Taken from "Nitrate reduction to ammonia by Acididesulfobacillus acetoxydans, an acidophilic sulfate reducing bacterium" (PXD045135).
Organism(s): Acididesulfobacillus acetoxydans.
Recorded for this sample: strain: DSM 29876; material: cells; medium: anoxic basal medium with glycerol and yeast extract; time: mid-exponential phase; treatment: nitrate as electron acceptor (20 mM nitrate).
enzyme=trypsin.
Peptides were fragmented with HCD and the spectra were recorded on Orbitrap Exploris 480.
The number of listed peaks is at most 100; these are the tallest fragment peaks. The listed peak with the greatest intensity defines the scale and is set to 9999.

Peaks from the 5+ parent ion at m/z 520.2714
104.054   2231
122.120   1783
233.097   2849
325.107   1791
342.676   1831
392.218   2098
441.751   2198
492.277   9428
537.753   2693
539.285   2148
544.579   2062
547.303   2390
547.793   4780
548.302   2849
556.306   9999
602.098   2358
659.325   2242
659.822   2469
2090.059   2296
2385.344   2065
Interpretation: MTDQDIRDVIEAVQTVVEHSRR
Est. probability: 0.90
Molecular formula: C107H181N35O38S | Monoisotopic mass: 2596.3027 Da | Precursor mass error: +6.9 ppm | Intensity explained: 62% | Bond coverage: 6 of 21 | Measured neutral mass: 2596.321 Da
Fragment assignments:
| m/z | ion |
|---|---|
| 104.054 | M immonium |
| 233.097 | b2 |
| 392.218 | y6++ |
| 441.751 | y7++ |
| 492.277 | y8++ |
| 537.753 | b9++ |
| 547.303 | y9-H2O++ |
| 547.793 | y9-NH3++ |
| 556.306 | y9++ |